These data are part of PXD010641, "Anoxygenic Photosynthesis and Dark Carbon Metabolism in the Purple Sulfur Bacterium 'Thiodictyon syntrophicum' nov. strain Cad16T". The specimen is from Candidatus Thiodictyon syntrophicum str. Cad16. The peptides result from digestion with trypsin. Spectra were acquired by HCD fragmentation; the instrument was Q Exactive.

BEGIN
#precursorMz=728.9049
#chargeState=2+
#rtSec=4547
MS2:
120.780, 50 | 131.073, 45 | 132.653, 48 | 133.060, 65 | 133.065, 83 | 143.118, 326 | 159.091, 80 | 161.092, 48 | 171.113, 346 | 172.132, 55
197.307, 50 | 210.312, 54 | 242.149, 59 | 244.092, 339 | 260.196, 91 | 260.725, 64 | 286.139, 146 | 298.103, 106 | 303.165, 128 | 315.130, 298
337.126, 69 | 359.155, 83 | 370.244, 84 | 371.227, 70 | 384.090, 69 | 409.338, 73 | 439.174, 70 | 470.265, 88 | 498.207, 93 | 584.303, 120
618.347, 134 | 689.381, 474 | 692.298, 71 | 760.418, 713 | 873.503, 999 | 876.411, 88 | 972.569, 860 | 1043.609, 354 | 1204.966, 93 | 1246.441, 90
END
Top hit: GIDQAVIAATEQLK
Reliability: 99%
Close rivals: none
Modified residues: none | Theoretical neutral mass: 1455.7933 Da | Precursor error: +1.3 ppm | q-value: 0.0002 | Order taken from the database: G1-I2, T10-Q12, L13-K14
Peak assignments:
ion	m/z
a2	143.118
b2	171.113
int. QL	242.149
int. DQ	244.092
y2	260.196
b3	286.139
int. DQA	315.130
int. TEQ	359.155
y3-H2O	370.244
y3-NH3	371.227
b6	584.303
y5	618.347
y6	689.381
y7	760.418
y8	873.503
y9	972.569
y10	1043.609